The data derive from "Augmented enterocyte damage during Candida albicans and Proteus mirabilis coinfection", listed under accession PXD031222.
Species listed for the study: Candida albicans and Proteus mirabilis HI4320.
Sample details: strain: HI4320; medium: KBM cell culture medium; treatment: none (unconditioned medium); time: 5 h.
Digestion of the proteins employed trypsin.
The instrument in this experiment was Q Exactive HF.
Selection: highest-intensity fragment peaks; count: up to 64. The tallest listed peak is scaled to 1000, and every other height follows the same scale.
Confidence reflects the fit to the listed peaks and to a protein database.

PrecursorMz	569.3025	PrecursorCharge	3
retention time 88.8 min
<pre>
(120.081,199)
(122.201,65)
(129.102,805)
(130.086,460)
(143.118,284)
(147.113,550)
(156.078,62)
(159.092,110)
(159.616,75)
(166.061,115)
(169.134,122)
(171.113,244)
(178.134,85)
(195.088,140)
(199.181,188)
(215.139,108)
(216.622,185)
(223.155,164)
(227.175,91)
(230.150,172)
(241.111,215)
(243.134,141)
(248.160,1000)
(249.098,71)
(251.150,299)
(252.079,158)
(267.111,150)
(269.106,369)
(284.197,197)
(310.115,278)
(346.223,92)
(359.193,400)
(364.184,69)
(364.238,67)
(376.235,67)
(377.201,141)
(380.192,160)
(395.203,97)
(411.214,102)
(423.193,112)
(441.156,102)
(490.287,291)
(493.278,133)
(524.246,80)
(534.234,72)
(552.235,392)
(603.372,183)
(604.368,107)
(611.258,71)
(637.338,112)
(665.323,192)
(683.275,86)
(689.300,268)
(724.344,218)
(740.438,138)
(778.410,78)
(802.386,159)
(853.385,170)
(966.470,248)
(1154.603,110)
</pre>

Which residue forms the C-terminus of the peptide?
Lysine, written K.

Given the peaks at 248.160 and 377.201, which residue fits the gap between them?
The match is glutamate (E): gap 129.041, residue mass 129.043.

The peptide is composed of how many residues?
Its length is 15 residues.

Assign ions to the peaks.
- 147.113: y1
- 248.160: y2
- 377.201: y3
- 490.287: y4
- 603.372: y5
- 1154.603: y10
- 171.113: b2
- 284.197: b3
- 724.344: b7
- 966.470: b9
- 129.102: y1-H2O
- 130.086: y1-NH3
- 230.150: y2-H2O
- 359.193: y3-H2O
- 143.118: a2
- 195.088: int(HG)
- 199.181: int(LI-CO)
- 215.139: int(IE-CO)
- 223.155: int(HL-CO)
- 227.175: int(LI)
- 241.111: int(MH-CO)
- 243.134: int(IE)
- 249.098: int(EH-H2O)
- 251.150: int(HL)
- 267.111: int(EH)
- 269.106: int(MH)
- 310.115: int(HGD)
- 380.192: int(IEH)
- 441.156: int(MHGD)
- 493.278: int(IEHL)

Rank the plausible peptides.
LGIMHGDIEHLIETK (high)

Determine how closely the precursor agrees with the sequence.
The calculated value is m/z 569.3029, and the resulting error is -0.7 ppm.

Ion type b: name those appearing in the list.
b2, b3, b7 and b9.

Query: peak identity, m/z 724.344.
m/z 724.344, ion b7, the first 7 residues (LGIMHGD), charge 1+.

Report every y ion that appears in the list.
y1, y2, y3, y4, y5 and y10.